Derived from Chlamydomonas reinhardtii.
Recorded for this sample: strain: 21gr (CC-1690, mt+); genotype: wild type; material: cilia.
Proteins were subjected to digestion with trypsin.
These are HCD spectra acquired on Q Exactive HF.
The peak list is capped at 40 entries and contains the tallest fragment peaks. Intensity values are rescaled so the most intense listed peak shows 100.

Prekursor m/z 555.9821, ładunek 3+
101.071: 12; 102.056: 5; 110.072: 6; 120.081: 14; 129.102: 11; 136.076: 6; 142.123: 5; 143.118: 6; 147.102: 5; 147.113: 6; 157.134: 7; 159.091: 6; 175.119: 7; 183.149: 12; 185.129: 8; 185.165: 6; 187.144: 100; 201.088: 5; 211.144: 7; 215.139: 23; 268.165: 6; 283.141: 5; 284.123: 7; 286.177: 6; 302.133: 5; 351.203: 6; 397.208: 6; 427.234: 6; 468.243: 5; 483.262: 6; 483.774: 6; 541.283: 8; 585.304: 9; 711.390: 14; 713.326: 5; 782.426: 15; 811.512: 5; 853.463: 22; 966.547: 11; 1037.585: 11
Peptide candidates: {"TIEATLALAAGLHTAGR": "98%"}
Mods: none; Theoretical neutral mass: 1664.9210 Da; Matched intensity: 67%; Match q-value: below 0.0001
Interpreted peaks:
- 102.056: Imm-E
- 110.072: Imm-H
- 157.134: int(LA-CO)
- 175.119: y1
- 185.129: int(LA)
- 187.144: a2
- 201.088: int(EA)
- 215.139: b2
- 268.165: int(ATL-H2O)
- 284.123: int(EAT-H2O)
- 286.177: int(ATL)
- 302.133: int(EAT)
- 397.208: b4-H2O
- 427.234: y9(2+)
- 483.774: y10(2+)
- 541.283: y5
- 711.390: y7
- 782.426: y8
- 853.463: y9
- 966.547: y10
- 1037.585: y11